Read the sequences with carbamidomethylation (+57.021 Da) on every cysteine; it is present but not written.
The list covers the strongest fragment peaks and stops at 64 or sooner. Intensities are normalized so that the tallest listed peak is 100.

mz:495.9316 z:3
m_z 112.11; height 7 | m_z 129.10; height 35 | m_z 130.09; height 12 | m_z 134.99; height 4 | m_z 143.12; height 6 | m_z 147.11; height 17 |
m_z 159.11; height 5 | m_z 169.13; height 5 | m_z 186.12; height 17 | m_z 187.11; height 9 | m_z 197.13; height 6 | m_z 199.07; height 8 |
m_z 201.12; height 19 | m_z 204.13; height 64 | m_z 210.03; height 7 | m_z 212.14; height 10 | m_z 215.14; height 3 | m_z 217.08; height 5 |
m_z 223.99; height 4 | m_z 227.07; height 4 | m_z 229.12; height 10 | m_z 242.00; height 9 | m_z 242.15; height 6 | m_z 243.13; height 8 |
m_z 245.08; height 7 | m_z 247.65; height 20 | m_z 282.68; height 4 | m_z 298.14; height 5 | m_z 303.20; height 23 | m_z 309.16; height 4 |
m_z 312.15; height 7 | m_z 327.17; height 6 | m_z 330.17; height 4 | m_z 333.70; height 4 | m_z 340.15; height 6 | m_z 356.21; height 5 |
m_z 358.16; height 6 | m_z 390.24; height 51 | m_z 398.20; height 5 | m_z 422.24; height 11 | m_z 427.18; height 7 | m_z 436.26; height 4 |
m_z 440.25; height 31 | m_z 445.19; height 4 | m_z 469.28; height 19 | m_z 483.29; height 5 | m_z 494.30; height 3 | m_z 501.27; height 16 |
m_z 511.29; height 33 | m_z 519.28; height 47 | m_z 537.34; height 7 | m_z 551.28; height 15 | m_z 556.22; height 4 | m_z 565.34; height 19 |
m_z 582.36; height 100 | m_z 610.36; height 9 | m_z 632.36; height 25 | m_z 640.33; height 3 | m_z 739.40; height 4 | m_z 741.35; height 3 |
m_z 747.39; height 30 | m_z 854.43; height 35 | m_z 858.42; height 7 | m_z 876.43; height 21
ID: [Delta:H(2)C(2)]-LGKDAVEDLESVGK - probable, 90%
Matched intensity: 78%
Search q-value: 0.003
Protein match: Dermcidin (DCD, P81605)
Protein's organism: Homo sapiens
Precursor neutral mass: 1484.773 Da
Order taken from the database: L1-G2, K3-D4
Matched peaks:
y1: 147.11
y2: 204.13
y3: 303.20
y4: 390.24
y5: 519.28
y6: 632.36
y7: 747.39
y8: 876.43
b2: 197.13
b4: 440.25
b5: 511.29
b6: 610.36
b7: 739.40
b8: 854.43
y1-H2O: 129.10
y1-NH3: 130.09
y2-H2O: 186.12
y2-NH3: 187.11
y5-H2O: 501.27
y8-H2O: 858.42
b4-H2O: 422.24
a1: 112.11
a2: 169.13
a5: 483.29
a6: 582.36
int ES-H2O: 199.07
int VE-CO: 201.12
int LE-CO: 215.14
int ES: 217.08
int ED-H2O: 227.07
int VE: 229.12
int LE: 243.13
int ED: 245.08
int LES: 330.17
int EDL-H2O: 340.15
int EDL: 358.16
int DLES: 445.19

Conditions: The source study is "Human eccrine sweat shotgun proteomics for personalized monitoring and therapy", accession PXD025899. The sample was prepared from Homo sapiens. Conditions of this sample: material: eccrine sweat; clinical group: healthy. Peptides were generated by digestion with trypsin. Data were collected on Q Exactive Plus. Where isotope peaks gave a fragment's charge, it was converted to its singly charged m/z.